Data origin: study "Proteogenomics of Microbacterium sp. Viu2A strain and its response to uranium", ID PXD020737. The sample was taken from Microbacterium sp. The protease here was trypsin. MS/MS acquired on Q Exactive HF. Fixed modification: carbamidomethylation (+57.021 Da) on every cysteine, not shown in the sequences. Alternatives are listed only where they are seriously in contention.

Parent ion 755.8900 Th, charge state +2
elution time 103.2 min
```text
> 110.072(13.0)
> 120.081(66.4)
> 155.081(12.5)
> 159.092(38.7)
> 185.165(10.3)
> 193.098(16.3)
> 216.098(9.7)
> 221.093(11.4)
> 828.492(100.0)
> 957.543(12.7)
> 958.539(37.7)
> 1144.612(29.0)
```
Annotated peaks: 828.492 is y(8) | 957.543 is y(9) +E | 221.093 is b(2) +GY | 193.098 is a(2) | 120.081 is imm F | 159.092 is imm W
Candidate: GYFWEPTIVSGVR
Match probability: 90%
Mods: none
Mass error: +2.5 ppm
Intensity explained: 69%
Backbone bonds with an ion: 3 of 12
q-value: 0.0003